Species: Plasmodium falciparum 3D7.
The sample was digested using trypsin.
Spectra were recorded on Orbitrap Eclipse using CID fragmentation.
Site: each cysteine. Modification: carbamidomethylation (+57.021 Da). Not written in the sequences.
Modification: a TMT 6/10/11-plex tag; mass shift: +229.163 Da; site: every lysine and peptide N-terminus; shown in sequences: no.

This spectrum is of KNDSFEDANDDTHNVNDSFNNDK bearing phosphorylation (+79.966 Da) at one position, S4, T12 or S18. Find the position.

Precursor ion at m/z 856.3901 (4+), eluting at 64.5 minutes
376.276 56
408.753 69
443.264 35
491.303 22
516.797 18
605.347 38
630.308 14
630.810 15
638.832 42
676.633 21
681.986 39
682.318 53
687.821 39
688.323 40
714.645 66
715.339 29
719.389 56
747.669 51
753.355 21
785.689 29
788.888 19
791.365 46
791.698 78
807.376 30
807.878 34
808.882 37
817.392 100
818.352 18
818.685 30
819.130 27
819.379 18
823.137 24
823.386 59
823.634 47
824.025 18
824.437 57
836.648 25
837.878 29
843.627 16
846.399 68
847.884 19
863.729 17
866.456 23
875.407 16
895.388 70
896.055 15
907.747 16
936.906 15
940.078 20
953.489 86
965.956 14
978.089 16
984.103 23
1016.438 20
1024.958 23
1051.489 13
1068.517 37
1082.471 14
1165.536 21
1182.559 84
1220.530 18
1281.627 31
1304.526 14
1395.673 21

The position is S4, as in KNDS(+79.97)FEDANDDTHNVNDSFNNDK. With the modification on S4 there is a fit to b7++ at 687.821, y12++ at 817.392 and b11++ at 895.388; with it on T12 there is not. Localization to S4 is in line with y12++ at 817.392, y6+ at 953.489 and y8+ at 1182.559; localization to S18 is not.

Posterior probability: 99%
Assignments:
  376.276 y1+
  491.303 y2+
  605.347 y3+
  719.389 y4+
  866.456 y5+
  953.489 y6+
  1068.517 y7+
  1182.559 y8+
  1281.627 y9+
  1395.673 y10+
  817.392 y12++
  1024.958 y16++
  1082.471 y17++
  1220.530 y19++
  408.753 b3++
  630.308 b6++
  687.821 b7++
  837.878 b10++
  895.388 b11++
  676.633 b13+++
  714.645 b14+++
  747.669 b15+++
  785.689 b16+++
  824.025 b17+++
  940.078 b20+++
  978.089 b21+++
  1016.438 b22+++
  1051.489 y7-NH3+
  1165.536 y8-NH3+
  808.882 y12-NH3++
  443.264 b4-H3PO4++
  516.797 b5-H3PO4++
  638.832 b7-H3PO4++
  788.888 b10-H3PO4++
  846.399 b11-H3PO4++
  936.906 b12-H2O++
  630.810 b6++ isotope
  688.323 b7++ isotope